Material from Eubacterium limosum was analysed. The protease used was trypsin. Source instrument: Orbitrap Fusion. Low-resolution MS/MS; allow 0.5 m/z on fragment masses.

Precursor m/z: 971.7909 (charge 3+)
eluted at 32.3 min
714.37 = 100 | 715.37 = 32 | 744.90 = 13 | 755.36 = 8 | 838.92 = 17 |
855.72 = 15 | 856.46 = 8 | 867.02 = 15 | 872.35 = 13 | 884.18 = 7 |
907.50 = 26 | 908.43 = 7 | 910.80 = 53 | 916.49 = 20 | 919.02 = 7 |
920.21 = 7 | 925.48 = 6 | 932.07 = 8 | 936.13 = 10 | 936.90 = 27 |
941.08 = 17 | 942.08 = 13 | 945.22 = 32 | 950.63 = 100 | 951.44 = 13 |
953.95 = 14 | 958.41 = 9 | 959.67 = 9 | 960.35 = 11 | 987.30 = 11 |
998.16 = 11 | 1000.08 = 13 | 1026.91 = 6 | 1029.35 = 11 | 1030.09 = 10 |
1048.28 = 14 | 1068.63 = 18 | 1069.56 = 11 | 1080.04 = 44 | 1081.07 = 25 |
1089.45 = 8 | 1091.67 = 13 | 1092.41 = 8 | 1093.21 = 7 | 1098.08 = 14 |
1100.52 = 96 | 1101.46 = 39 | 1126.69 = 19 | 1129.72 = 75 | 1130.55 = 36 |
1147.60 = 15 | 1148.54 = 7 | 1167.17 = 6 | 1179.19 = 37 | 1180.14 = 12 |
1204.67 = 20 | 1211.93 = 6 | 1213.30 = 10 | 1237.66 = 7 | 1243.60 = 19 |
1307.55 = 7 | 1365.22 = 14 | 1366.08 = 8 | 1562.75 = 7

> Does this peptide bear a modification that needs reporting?
Yes, it bears oxidation on M15 and carbamidomethylation on C17.

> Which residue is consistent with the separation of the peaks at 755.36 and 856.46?
The gap is 101.10, which matches threonine (T), residue mass 101.05.

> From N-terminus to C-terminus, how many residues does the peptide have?
26 residues.

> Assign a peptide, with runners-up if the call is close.
- AIDQEVVTLMHSTHM[Oxidation]GC[Carbamidomethyl]ASDPESILR	98%

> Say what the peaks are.
mz,ion
714.37,y6
916.49,y8
987.30,y9
1147.60,y10
1204.67,y11
744.90,y13++
838.92,y15++
907.50,y16++
1029.35,y18++
1080.04,y19++
1129.72,y20++
1179.19,y21++
1243.60,y22++
872.35,y23+++
1365.22,y24++
910.80,y24+++
755.36,b7
856.46,b8
1237.66,b11
1562.75,b14
855.72,b15++
884.18,b16++
1091.67,b20-H2O++
1100.52,b10 or b20++
715.37,y6 isotope
1148.54,y10 isotope

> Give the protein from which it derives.
Carbon monoxide dehydrogenase (cooS, A0AAC9W304), residues 183 to 208; it is shared, with other genes numbering 1.

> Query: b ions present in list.
b7, b8, b11, b14, b15 and b16.

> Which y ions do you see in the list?
y6, y8, y9, y10, y11, y13, y15, y16, y18, y19, y20, y21, y22, y23 and y24.